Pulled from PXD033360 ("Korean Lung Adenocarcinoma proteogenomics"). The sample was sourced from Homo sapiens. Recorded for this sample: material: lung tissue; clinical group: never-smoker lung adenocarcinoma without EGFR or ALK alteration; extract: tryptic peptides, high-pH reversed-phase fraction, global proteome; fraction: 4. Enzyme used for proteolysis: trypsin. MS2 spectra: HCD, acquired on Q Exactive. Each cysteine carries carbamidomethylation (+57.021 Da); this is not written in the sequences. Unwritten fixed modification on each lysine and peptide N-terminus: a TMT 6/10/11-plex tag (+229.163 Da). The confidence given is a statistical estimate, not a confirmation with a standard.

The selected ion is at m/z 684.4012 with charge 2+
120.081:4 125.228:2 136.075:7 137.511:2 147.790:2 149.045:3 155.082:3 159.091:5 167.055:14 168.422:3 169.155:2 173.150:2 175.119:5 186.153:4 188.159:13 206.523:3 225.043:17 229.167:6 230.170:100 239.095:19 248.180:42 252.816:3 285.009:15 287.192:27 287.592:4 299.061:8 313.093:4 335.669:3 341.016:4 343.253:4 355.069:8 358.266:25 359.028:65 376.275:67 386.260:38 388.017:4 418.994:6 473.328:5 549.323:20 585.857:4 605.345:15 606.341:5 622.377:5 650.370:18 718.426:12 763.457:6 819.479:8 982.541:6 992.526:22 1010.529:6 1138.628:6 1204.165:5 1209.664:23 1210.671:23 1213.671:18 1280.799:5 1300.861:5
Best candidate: GVYTLNDK (99%)
Modifications: only the fixed ones | Precursor error: +1.2 ppm | Intensity explained: 49% | Bond coverage: 6 of 7 | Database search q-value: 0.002 | Observed mass: 1366.788 Da | Residues whose order the peaks leave open: N6-D7
Matched peaks: 376.275 [y1], 605.345 [y3], 718.426 [y4], 819.479 [y5], 982.541 [y6], 287.192 [b1], 386.260 [b2], 549.323 [b3], 650.370 [b4], 763.457 [b5], 992.526 [b7], 358.266 [a2], 622.377 [a4], 136.075 [Imm-Y], 230.170 [cleaved tag]